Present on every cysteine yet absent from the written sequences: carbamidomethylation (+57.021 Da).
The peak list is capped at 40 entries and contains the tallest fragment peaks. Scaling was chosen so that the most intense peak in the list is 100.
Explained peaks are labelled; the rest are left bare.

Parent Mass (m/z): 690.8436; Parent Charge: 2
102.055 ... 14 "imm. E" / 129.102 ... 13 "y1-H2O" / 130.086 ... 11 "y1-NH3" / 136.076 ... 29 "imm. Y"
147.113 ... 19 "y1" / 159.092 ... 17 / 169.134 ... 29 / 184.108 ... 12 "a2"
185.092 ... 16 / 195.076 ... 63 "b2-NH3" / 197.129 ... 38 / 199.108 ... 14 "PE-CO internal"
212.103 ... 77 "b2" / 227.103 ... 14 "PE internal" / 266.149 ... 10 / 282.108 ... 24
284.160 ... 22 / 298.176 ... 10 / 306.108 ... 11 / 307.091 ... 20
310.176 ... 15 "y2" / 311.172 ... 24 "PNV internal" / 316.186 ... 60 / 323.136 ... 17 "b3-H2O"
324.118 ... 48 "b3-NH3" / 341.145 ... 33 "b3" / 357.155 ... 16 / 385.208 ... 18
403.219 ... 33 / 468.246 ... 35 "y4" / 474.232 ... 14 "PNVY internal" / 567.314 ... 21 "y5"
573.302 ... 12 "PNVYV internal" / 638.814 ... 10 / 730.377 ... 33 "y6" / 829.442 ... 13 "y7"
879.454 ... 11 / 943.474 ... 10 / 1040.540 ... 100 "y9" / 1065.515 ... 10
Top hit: NPEPNVYVSAYK
Probability: 0.99
Could also be: none in contention
Formula: C63H93N15O20 | Calculated mass: 1379.6721 Da | Matched intensity: 63% | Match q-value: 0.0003 | Observed mass: 1379.673 Da

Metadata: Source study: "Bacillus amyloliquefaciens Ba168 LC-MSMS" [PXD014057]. Sample species: Bacillus amyloliquefaciens. Culture supernatant proteins precipitated with ammonium sulfate, FASP digestion with trypsin, C18 desalting; nanoLC-MS/MS on C18 (60 min gradient) with Q Exactive, positive mode, data-dependent top10 HCD. Peptides were produced with trypsin as the protease. MS used: Q Exactive.